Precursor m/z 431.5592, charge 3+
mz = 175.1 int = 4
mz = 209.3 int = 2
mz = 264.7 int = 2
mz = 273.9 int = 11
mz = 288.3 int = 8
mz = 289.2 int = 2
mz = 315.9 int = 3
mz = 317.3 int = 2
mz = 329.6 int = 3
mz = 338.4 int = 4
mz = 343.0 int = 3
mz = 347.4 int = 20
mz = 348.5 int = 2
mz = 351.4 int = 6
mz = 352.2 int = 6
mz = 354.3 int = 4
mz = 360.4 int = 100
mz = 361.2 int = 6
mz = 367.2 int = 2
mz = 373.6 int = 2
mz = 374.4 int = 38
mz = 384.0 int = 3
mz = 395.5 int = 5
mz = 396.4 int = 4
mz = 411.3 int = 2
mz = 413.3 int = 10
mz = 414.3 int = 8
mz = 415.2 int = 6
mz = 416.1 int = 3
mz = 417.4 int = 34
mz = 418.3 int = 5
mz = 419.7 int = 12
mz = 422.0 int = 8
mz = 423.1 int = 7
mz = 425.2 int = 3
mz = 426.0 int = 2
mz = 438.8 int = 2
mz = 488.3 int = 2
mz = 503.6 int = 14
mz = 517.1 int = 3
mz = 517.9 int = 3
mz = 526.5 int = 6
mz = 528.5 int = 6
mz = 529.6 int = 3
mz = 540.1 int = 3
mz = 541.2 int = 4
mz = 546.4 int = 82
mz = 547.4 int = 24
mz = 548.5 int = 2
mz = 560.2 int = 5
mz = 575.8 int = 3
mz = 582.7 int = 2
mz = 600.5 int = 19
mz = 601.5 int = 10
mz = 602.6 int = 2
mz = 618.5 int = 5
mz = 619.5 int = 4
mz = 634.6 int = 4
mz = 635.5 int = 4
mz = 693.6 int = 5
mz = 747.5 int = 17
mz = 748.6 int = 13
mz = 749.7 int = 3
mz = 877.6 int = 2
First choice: KIGDWFEELR
Confidence in the match: high
Mods: none; Monoisotopic mass: 1291.6561 Da; Mass error: -0.2 ppm; Share of listed intensity explained: 48%; Bonds covered: 5 of 9; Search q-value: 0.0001; Observed mass: 1291.656 Da
Peak labels: y4++ at 273.9, y2 at 288.3, y5++ at 347.4, b6++ at 374.4, y3 at 417.4, y3 isotope at 418.3, b8++ at 503.6, y8++ at 526.5, y4 at 546.4, y4 isotope at 547.4, b5 at 600.5, b5 isotope at 601.5, b6 at 747.5

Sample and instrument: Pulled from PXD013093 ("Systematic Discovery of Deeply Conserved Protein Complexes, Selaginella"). The sample analysed here came from Selaginella moellendorffii. Experimental condition: run type: fraction series; material: green tissue; extract: native protein extract, size exclusion chromatography; fraction: SEC fraction 20. The sample was digested using trypsin. MS/MS acquired on Orbitrap Fusion Lumos. Fragment masses are of low resolution, good to about 0.5 m/z.